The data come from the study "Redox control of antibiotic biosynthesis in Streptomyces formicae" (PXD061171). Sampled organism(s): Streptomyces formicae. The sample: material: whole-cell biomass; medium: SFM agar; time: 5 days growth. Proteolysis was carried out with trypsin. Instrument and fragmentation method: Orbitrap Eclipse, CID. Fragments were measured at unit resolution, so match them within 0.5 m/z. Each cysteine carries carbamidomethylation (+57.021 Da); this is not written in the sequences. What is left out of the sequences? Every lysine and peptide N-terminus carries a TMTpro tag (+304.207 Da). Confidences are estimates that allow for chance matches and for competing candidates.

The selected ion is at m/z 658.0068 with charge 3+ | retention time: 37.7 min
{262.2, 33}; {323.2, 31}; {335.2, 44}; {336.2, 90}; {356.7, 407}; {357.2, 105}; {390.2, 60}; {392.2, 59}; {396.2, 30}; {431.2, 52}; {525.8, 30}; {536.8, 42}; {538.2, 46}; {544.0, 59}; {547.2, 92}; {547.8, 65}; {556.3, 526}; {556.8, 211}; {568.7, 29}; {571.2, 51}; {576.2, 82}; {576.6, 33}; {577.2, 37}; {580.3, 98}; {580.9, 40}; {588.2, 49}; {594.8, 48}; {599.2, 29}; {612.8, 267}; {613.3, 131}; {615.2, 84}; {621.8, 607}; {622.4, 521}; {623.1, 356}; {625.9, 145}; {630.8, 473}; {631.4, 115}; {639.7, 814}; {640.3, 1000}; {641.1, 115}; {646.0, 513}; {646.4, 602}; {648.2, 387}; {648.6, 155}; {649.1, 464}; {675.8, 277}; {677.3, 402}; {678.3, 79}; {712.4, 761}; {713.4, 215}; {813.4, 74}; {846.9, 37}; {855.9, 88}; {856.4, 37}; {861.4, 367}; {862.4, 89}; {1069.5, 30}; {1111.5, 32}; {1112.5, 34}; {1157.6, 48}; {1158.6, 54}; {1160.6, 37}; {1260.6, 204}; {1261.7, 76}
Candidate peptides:
1. SPSTPSPNSTPPQGASR (prob. 99%)
Modifications: only the fixed ones | Molecular formula: C76[13C]7H135N23[15N]2O30 | Precursor mass error: +0.2 ppm | Bonds covered: 10 of 16 | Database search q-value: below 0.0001 | Source protein: Probable endonuclease 4 (nfo, A0A291Q676)
Identified fragments: 262.2 (y2); 356.7 (y7++); 390.2 (y4); 392.2 (b1); 536.8 (b8++); 547.2 (y11-H2O++); 556.3 (y11++); 571.2 (b9-H2O++); 576.2 (b3); 580.3 (b9++); 615.2 (y6); 621.8 (b10-H2O++); 630.8 (b10++); 648.2 (y13++); 677.3 (b4); 678.3 (b4 13C); 712.4 (y7); 713.4 (y7 13C); 813.4 (y8); 846.9 (b15-H2O++); 855.9 (b15++); 861.4 (b6); 862.4 (b6 13C); 1111.5 (y11); 1260.6 (b10); 1261.7 (b10 13C)